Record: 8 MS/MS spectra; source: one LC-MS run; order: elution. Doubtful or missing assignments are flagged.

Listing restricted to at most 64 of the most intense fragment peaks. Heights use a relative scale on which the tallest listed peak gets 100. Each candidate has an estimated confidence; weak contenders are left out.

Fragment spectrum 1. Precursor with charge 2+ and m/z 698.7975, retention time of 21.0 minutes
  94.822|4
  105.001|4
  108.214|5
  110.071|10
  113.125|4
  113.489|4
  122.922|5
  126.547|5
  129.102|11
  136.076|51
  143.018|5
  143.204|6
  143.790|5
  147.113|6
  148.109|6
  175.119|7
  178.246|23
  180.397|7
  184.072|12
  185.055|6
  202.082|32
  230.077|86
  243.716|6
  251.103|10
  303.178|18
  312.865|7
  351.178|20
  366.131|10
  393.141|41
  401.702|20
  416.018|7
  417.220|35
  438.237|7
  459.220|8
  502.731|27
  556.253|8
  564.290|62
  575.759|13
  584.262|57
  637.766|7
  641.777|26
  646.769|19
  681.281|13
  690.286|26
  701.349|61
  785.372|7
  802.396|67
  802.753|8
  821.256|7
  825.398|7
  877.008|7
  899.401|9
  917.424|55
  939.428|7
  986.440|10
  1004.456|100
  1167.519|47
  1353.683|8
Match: NDYSDTHFNQR, probability 0.99
What each peak is: 175.119 y1, 303.178 y2, 417.220 y3, 564.290 y4, 701.349 y5, 351.178 y5++, 802.396 y6, 401.702 y6++, 917.424 y7, 459.220 y7++, 1004.456 y8, 502.731 y8++, 1167.519 y9, 584.262 y9++, 641.777 y10++, 230.077 b2, 393.141 b3, 785.372 y6-NH3, 986.440 y8-H2O, 202.082 a2, 690.286 prec-NH3++, 251.103 internal YS, 366.131 internal DYS, 110.071 immonium H, 136.076 immonium Y

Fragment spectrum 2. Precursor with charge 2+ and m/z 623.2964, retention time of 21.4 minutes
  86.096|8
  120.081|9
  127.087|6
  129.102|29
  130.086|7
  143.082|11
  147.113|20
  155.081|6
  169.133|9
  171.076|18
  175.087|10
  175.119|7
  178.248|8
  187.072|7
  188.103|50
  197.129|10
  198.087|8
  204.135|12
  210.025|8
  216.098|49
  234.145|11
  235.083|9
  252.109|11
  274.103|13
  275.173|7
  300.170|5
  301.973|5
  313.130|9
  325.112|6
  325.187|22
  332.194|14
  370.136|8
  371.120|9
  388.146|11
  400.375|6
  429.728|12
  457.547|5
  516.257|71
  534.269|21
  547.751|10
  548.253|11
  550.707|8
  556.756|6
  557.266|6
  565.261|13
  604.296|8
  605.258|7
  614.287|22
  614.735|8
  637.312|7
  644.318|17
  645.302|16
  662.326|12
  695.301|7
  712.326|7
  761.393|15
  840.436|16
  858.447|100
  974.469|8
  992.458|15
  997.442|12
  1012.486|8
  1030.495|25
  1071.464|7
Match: NTGDPVQW[Oxidation]GAGK, probability 0.90
What each peak is: 147.113 y1, 204.135 y2, 275.173 y3, 332.194 y4, 534.269 y5, 662.326 y6, 761.393 y7, 858.447 y8, 429.728 y8++, 1030.495 y10, 216.098 b2, 388.146 b4, 712.326 b7, 129.102 y1-H2O, 130.086 y1-NH3, 645.302 y6-NH3, 1012.486 y10-H2O, 557.266 y11-H2O++, 198.087 b2-H2O, 370.136 b4-H2O, 371.120 b4-NH3, 695.301 b7-NH3, 188.103 a2, 614.287 prec-H2O++, 169.133 internal PV-CO, 197.129 internal PV, 274.103 internal TGD, 325.187 internal PVQ

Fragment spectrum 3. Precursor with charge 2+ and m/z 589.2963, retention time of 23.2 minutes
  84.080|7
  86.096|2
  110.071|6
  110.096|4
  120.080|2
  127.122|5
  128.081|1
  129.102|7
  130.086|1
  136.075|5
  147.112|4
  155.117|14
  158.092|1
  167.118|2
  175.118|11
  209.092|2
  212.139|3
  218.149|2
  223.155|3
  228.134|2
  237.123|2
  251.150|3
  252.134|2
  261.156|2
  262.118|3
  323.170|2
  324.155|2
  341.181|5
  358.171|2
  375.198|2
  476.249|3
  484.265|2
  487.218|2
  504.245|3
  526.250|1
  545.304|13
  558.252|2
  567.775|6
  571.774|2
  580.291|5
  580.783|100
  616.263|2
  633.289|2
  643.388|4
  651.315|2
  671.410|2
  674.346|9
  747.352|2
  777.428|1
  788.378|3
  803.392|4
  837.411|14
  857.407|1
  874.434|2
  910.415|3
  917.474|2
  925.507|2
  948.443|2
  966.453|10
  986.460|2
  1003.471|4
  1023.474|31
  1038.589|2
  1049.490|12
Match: [Delta:H(2)C(2)]-KGEYEGLAER, probability 0.85
What each peak is: 175.118 y1, 375.198 y3, 545.304 y5, 674.346 y6, 837.411 y7, 966.453 y8, 1023.474 y9, 155.117 b1, 212.139 b2, 341.181 b3, 504.245 b4, 633.289 b5, 803.392 b7, 874.434 b8, 1003.471 b9, 158.092 y1-NH3, 358.171 y3-NH3, 948.443 y8-H2O, 323.170 b3-H2O, 324.155 b3-NH3, 487.218 b4-NH3, 616.263 b5-NH3, 857.407 b8-NH3, 127.122 a1, 476.249 a4, 580.291 prec-H2O++, 580.783 prec-NH3++, 84.080 immonium K-NH3, 86.096 immonium L/I, 136.075 immonium Y

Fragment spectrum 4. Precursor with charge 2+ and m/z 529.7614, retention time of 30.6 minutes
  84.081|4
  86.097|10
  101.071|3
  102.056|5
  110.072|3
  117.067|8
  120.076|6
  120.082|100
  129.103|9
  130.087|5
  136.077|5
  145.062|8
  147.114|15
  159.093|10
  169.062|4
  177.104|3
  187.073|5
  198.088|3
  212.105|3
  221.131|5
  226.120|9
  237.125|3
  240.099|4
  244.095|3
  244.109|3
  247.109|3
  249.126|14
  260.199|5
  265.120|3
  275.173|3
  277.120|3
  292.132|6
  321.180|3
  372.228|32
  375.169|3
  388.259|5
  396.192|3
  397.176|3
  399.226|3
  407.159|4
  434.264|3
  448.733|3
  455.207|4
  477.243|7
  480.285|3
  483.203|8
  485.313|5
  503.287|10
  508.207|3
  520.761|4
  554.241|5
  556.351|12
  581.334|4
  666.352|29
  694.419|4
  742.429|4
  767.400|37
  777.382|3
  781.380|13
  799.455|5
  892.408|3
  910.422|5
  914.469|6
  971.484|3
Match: SGFTYDQLK, probability 0.99
What each peak is: 147.114 y1, 260.199 y2, 388.259 y3, 503.287 y4, 666.352 y5, 767.400 y6, 914.469 y7, 971.484 y8, 145.062 b2, 292.132 b3, 129.103 y1-H2O, 130.087 y1-NH3, 448.733 y7-H2O++, 477.243 y8-H2O++, 375.169 b4-H2O, 117.067 a2, 520.761 prec-H2O++, 221.131 internal FT-CO, 237.125 internal TY-CO, 244.095 internal DQ, 247.109 internal TY-H2O, 249.126 internal FT, 265.120 internal TY, 407.159 internal YDQ, 508.207 internal TYDQ, 84.081 immonium K-NH3, 86.097 immonium L/I, 101.071 immonium Q, 120.082 immonium F, 136.077 immonium Y

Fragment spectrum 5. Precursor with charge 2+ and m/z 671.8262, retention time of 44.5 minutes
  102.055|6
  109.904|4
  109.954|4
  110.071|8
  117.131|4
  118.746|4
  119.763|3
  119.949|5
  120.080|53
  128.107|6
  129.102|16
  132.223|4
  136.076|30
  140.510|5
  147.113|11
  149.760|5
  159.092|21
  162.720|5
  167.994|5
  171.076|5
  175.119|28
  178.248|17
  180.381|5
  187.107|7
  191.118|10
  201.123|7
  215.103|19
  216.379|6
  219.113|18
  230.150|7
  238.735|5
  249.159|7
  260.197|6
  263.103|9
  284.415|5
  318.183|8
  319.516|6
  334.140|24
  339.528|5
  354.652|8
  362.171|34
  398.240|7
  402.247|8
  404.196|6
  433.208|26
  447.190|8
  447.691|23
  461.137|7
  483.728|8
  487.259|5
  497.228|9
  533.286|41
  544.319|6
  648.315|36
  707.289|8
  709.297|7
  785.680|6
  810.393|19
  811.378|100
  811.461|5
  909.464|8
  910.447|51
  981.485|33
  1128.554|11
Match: VDFAVYN[Deamidated]MGGIR, probability 0.99
What each peak is: 175.119 y1, 402.247 y4, 533.286 y5, 648.315 y6, 811.378 y7, 910.447 y8, 981.485 y9, 1128.554 y10, 215.103 b2, 362.171 b3, 433.208 b4, 187.107 a2, 191.118 internal FA-CO, 219.113 internal FA, 263.103 internal DF, 318.183 internal FAV, 334.140 internal DFA, 120.080 immonium F, 136.076 immonium Y

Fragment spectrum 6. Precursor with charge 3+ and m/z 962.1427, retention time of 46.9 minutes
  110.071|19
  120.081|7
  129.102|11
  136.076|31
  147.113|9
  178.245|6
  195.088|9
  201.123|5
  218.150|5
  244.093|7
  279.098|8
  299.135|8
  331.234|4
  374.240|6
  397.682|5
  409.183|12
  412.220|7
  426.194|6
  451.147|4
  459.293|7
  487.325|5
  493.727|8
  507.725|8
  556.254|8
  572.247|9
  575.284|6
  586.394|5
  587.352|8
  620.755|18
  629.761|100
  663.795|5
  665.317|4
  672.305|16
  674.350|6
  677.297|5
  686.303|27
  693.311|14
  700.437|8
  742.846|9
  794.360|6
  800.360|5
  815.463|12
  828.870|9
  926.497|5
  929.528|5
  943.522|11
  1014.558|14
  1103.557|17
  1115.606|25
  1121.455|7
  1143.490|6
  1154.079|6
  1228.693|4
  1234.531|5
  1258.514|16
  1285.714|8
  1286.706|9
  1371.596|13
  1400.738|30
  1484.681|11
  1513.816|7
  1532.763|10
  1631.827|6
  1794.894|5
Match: HGVDFHTGYEDLLN[Deamidated]GITAQDIQQIAK, probability 0.99
What each peak is: 147.113 y1, 218.150 y2, 331.234 y3, 459.293 y4, 587.352 y5, 700.437 y6, 815.463 y7, 943.522 y8, 1014.558 y9, 1115.606 y10, 1228.693 y11, 1285.714 y12, 1400.738 y13, 1513.816 y14, 195.088 b2, 409.183 b4, 556.254 b5, 693.311 b6, 794.360 b7, 397.682 b7++, 426.194 b8++, 507.725 b9++, 1143.490 b10, 572.247 b10++, 1258.514 b11, 629.761 b11++, 1371.596 b12, 686.303 b12++, 1484.681 b13, 742.846 b13++, 800.360 b14++, 828.870 b15++, 129.102 y1-H2O, 201.123 y2-NH3, 926.497 y8-NH3, 620.755 b11-H2O++, 677.297 b12-H2O++, 665.317 a6, 244.093 internal QD, 110.071 immonium H, 120.081 immonium F, 136.076 immonium Y, 1286.706 y12 isotope

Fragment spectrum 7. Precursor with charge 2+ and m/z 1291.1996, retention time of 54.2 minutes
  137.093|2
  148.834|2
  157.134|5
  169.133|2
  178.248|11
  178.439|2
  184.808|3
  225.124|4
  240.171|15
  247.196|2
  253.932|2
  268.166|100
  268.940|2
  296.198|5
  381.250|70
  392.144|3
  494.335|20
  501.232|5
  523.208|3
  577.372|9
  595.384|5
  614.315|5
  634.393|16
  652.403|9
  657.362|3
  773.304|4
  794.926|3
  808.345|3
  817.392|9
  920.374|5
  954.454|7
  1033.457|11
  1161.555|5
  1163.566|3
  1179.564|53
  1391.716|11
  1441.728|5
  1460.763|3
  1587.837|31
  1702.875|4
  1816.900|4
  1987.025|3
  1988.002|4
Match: [Delta:H(2)C(2)]-LQIITGLNDPVVLPQHC[Carbamidomethyl]YSFLK, probability 0.90
What each peak is: 657.362 y5, 817.392 y6, 954.454 y7, 1179.564 y9, 1391.716 y11, 1587.837 y13, 1702.875 y14, 1816.900 y15, 1987.025 y17, 268.166 b2, 381.250 b3, 494.335 b4, 595.384 b5, 652.403 b6, 1161.555 y9-H2O, 577.372 b5-H2O, 634.393 b6-H2O, 240.171 a2, 296.198 internal PVV, 523.208 internal PQHC[Carbamidomethyl], 773.304 internal PQHC[Carbamidomethyl]YS

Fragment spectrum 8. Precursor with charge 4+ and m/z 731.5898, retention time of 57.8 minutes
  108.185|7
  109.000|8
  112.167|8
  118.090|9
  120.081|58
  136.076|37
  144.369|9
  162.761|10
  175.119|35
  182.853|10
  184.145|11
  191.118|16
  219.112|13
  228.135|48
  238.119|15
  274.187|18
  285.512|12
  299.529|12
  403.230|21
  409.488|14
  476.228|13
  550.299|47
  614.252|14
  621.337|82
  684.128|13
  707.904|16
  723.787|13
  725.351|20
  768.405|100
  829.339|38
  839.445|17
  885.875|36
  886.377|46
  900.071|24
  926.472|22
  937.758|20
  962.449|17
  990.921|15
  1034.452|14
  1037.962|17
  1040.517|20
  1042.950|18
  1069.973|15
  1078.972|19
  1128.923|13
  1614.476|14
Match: LNVLM[Oxidation]GEKDEETEDILNSAFAFLDR + a calcium ion in place of two protons (+37.947 Da) (site open), probability 0.40
What each peak is: 175.119 y1, 403.230 y3, 550.299 y4, 621.337 y5, 768.405 y6, 839.445 y7, 926.472 y8, 1040.517 y9, 228.135 b2, 829.339 b14++, 885.875 b15++, 1042.950 b18++, 990.921 b17-NH3++, 191.118 internal AF-CO, 219.112 internal AF, 120.081 immonium F, 886.377 b15++ isotope

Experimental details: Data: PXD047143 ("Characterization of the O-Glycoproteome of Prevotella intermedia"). Organism of origin: Prevotella intermedia ATCC 25611 = DSM 20706. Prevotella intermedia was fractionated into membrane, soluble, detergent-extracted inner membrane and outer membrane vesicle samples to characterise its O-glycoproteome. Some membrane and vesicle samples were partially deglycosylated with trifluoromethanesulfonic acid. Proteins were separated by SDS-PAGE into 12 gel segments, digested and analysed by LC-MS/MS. Sample conditions: strain: ATCC 25611. The digestion used trypsin. The instrument was Orbitrap Fusion Lumos.